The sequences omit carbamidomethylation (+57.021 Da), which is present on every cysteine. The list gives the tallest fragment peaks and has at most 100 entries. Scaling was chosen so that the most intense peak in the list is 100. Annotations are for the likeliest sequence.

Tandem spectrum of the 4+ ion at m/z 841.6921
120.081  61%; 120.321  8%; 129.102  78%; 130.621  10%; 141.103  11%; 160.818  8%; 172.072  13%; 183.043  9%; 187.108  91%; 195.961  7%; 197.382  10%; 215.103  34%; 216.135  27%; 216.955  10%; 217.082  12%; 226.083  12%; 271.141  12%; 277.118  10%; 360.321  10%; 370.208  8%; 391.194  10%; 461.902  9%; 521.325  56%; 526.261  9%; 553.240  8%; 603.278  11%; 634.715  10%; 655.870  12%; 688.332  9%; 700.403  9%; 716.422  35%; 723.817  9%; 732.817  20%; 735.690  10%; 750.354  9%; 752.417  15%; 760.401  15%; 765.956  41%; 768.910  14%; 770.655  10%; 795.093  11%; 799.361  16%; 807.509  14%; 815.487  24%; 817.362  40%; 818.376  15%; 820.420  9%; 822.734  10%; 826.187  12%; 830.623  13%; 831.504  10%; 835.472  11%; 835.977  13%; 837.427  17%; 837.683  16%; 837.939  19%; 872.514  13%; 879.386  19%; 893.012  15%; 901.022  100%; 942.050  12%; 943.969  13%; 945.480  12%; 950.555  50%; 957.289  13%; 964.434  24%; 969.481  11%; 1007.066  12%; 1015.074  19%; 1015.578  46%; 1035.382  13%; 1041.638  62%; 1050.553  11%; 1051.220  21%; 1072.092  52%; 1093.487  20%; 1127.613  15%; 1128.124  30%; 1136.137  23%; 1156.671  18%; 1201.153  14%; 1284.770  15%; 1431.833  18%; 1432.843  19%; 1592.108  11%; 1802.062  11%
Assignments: y7 = 831.504, y9 +PI = 1041.638, y9++ = 521.325, y10 +D = 1156.671, y11 +K = 1284.770, y12 +F = 1431.833, y12++ = 716.422, y13++ +V = 765.956, y14++ +V = 815.487, y15++ +N = 872.514, y16++ +G = 901.022, y17++ +V = 950.555, y18++ +E = 1015.074, y19++ +N = 1072.092, y20++ +Q = 1136.137, y28+++ = 1050.553, b2 +DV = 215.103, b7 = 688.332, b8 +E = 817.362, b9 +F = 964.434, b10 +E = 1093.487, b13++ +QNE = 732.817, y17-NH3++ = 942.050, y20-NH3++ = 1127.613, b5-H2O = 526.261, b8-H2O = 799.361, b13-H2O++ = 723.817, a2 = 187.108, p-NH3++++ = 837.427, internal-NG = 172.072, internal-SK = 216.135, internal-SE = 217.082, internal-VGN = 271.141, internal-EF = 277.118, internal-VGNV = 370.208, imm(F) = 120.081, p-NH3++++ 13C = 837.683, p-NH3++++ 13C2 = 837.939, y20-NH3++ 13C = 1128.124, y12 13C = 1432.843
Match: DVSKNGSEFEQNEVGNVVFKDPIAREKSKL (prob. 0.90)
Modifications: none
Chemical formula: C146H235N41O50
Mass error: +8.5 ppm
Share of listed intensity explained: 63%
Cleavages seen: 17 of 29
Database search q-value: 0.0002
Protein: Kinesin-like protein KIF20B isoform X1 (LOC113499871, A0A7E5W7P1)
Residues: 809-838
Measured neutral mass: 3362.739 Da
Stretches of unproven order: D1-V2, S3-S7, P22-I23, A24-L30

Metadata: The sample comes from Trichoplusia ni. Sample conditions: strain: High Five cells; material: purified recombinant human UBR4/KCMF1/CALM1 complex with copurified insect proteins; extract: HisTrap affinity and size-exclusion purification. Protein digestion was performed with Asp-N. These are HCD spectra acquired on Orbitrap Exploris 480.